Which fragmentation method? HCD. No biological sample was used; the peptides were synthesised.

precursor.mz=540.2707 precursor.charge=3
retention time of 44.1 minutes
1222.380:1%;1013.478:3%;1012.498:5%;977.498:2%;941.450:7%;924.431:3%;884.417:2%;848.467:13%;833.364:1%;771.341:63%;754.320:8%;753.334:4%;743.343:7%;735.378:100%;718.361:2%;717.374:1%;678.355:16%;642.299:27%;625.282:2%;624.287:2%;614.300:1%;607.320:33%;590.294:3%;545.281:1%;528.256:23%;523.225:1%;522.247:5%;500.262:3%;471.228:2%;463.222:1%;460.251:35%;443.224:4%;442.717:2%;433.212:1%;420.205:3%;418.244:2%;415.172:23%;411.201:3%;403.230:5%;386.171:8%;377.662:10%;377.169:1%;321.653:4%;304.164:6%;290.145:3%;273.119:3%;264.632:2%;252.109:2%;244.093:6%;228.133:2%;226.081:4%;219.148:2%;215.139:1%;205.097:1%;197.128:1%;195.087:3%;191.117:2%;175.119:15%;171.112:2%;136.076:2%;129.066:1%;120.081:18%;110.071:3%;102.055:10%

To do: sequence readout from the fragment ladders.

Neutral mass 1617.790 Da (precursor m/z 540.2707, 3+).

The y ladder begins at 19.018 (water plus a proton) and is read from the C-terminus:
y1 175.119: +156.101 = R
y2 290.145: +115.026 = D
y3 403.230: +113.085 = L/I
y4 460.251: +57.021 = G
y5 607.320: +147.069 = F
y6 678.355: +71.035 = A
y7 735.378: +57.023 = G
y8 848.467: +113.089 = L/I
y9 977.498: +129.031 = E
From: last y ion; to: whole peptide (MH+); difference: 641.30 = a stretch that the mass alone does not identify

We read the b series from the N-terminus, starting from a proton (1.007):
b2 195.087: +194.080 = a gap, perhaps G + H
b3 252.109: +57.022 = G
b4 415.172: +163.063 = Y
b5 528.256: +113.084 = L/I
b6 642.299: +114.043 = N
b7 771.341: +129.042 = E
b9 941.450: +170.109 = a gap, perhaps A + V, or G + L/I

These singly charged ions give only part of the sequence: <194.080>GYLNELGAFGLDR. I and L are not distinguished.

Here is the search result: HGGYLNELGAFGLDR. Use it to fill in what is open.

The gap of 194.080 is HG, calculated 194.080.
Peptide mass: 1617.790 Da (calculated).

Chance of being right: 99%
Peak assignments:
- 175.119: y(1)
- 290.145: y(2)
- 403.230: y(3)
- 460.251: y(4)
- 607.320: y(5)
- 304.164: y(5)²⁺
- 678.355: y(6)
- 735.378: y(7)
- 848.467: y(8)
- 977.498: y(9)
- 195.087: b(2)
- 252.109: b(3)
- 415.172: b(4)
- 528.256: b(5)
- 264.632: b(5)²⁺
- 642.299: b(6)
- 321.653: b(6)²⁺
- 771.341: b(7)
- 386.171: b(7)²⁺
- 442.717: b(8)²⁺
- 941.450: b(9)
- 471.228: b(9)²⁺
- 273.119: y(2)-NH3
- 443.224: y(4)-NH3
- 590.294: y(5)-NH3
- 717.374: y(7)-H2O
- 624.287: b(6)-H2O
- 753.334: b(7)-H2O
- 754.320: b(7)-NH3
- 377.169: b(7)-H2O²⁺
- 377.662: b(7)-NH3²⁺
- 500.262: a(5)
- 614.300: a(6)
- 743.343: a(7)
- 129.066: GA internal
- 171.112: LG internal
- 205.097: FG internal
- 226.081: NE-H2O internal
- 228.133: LN internal
- 244.093: NE internal
- 102.055: imm E
- 110.071: imm H
- 120.081: imm F
- 136.076: imm Y